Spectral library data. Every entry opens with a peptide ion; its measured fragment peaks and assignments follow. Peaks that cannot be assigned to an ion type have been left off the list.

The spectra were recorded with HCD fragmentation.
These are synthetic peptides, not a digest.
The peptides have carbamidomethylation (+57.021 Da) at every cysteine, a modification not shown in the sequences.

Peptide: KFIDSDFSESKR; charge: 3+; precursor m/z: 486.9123
120.0809 100 immonium F
158.0922 2 y1-NH3
175.0715 4 internal DS-CO
175.1189 30 y1
185.0563 3 internal DS-H2O
195.6262 3 y3^2
201.1232 4 internal ID-CO
203.0664 5 internal DS
207.1125 3 internal FS-CO
216.1345 6 internal SK
229.1173 6 internal ID
233.1647 31 internal FI-CO
235.1078 5 internal FS
251.1430 5 y4-H2O^2
258.1620 4 b2-H2O
259.1429 6 b2-NH3
261.1595 7 internal FI
276.1712 4 b2
286.1861 3 y2-NH3
300.0822 5 internal DSD-H2O
303.2139 5 y2
303.6638 8 y5^2
318.0929 6 internal DSD
371.2430 3 b3-H2O
372.2318 3 b3-NH3
373.2216 6 y3-NH3
376.1866 4 internal FID
377.1971 7 y6^2
389.2551 6 b3
390.2460 38 y3
431.1777 4 internal IDSD
434.7122 3 y7^2
478.2278 6 y8^2
501.2790 6 y4-H2O
502.2663 3 y4-NH3
504.2820 6 b4
519.2888 32 y4
535.7401 6 y9^2
573.3012 3 b5-H2O
588.3102 8 y5-H2O
589.2986 5 y5-NH3
591.3134 3 b5
592.2862 2 y10^2
606.3206 71 y5
688.3309 4 b6-H2O
689.3146 7 b6-NH3
706.3402 24 b6
735.3796 3 y6-H2O
753.3885 25 y6
853.4144 3 b7
868.4141 9 y7
937.4406 2 y8-H2O
955.4477 15 y8
1052.4656 6 b9-NH3
1070.4751 29 y9
1183.5648 2 y10
Match confidence: secure, 99%

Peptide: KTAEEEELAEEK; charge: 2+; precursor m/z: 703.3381
102.0552 4 immonium E
129.1023 100 y1-H2O
130.0865 11 y1-NH3
145.0970 3 internal TA-CO
147.1130 22 y1
173.0923 5 internal TA
185.1289 5 internal LA
201.0870 7 internal AE
212.1393 8 b2-H2O
213.1227 5 b2-NH3
230.1496 11 b2
241.0816 3 internal EE-H2O
258.1448 30 y2-H2O
259.0920 6 internal EE
276.1551 32 y2
301.1871 4 b3
302.1347 3 internal TAE
330.1299 5 internal AEE
387.1878 15 y3-H2O
388.1351 4 internal EEE
405.1983 14 y3
412.2205 3 b4-H2O
430.2280 6 b4
443.2140 4 internal EELA
476.2350 26 y4
559.2737 5 b5
589.3190 16 y5
688.3083 5 b6
694.3331 26 parent-H2O^2
694.8296 35 parent-NH3^2
718.3615 13 y6
800.3281 4 b7-NH3
817.3562 14 b7
847.4038 14 y7
902.4456 4 a8
912.4296 4 b8-H2O
930.4421 15 b8
958.4369 4 y8-H2O
976.4490 20 y8
983.4672 4 b9-H2O
984.4438 3 b9-NH3
1001.4789 16 b9
1105.4894 16 y9
1112.5057 4 b10-H2O
1130.5190 19 b10
1176.5272 48 y10
1259.5641 17 b11
1277.5746 45 y11
Match confidence: secure, 99%

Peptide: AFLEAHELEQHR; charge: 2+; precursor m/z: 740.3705
110.0716 14 immonium H
120.0810 20 immonium F
175.1190 38 y1
181.1090 4 internal AH-CO
191.1176 44 a2
209.1025 7 internal AH
215.1393 5 internal LE-CO
219.1128 73 b2
243.1335 17 internal LE
261.1595 5 internal FL
267.1084 7 internal HE
312.1779 15 y2
314.1721 11 internal LEA
332.1969 28 b3
338.1451 8 internal EAH
433.2433 5 a4
440.2356 24 y3
461.2406 17 b4
474.7362 51 y7^2
504.2808 5 a5
510.2532 36 y8^2
532.2738 7 b5
565.7735 10 y9-H2O^2
569.2789 26 y4
574.7758 27 y9^2
622.3146 4 y10-H2O^2
622.8100 6 y10-NH3^2
631.3175 47 y10^2
641.3399 12 a6
669.3367 16 b6
682.3622 56 y5
704.8509 18 y11^2
731.3681 15 parent-H2O^2
731.8641 18 parent-H2O^2 M+1
793.3927 9 y6-H2O
798.3741 17 b7
811.4044 80 y6
911.4606 9 b8
931.4381 5 y7-NH3
948.4641 100 y7
1002.4788 5 y8-NH3
1019.5005 70 y8
1040.5002 7 b9
1130.5273 8 y9-H2O
1148.5428 57 y9
1168.5553 4 b10
1261.6349 19 y10
Match confidence: secure, 99%

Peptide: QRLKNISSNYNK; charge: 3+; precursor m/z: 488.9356
129.1023 100 y1-H2O
130.0859 28 y1-NH3
136.0758 46 immonium Y
147.1131 47 y1
183.1123 12 internal IS-H2O
201.1236 22 internal IS
261.1550 37 y2
268.1388 17 b2-NH3
311.6927 18 b5-H2O^2
312.1849 33 b5-NH3^2
320.6989 37 b5^2
368.2361 11 b6-H2O^2
368.7301 12 b6-NH3^2
377.2397 13 b6^2
398.2515 13 b3
420.7531 10 b7^2
424.2244 12 y3
452.1787 13 internal SSNY
483.2628 28 parent-NH3^3
512.7813 22 b9-NH3^2
526.3472 60 b4
538.2569 14 y4
623.3574 13 b5-NH3
625.2913 24 y5
640.3865 38 b5
659.8349 11 b11^2
660.3356 12 b11^2 M+1
712.3216 77 y6
825.4090 19 y7
Match confidence: secure, 99%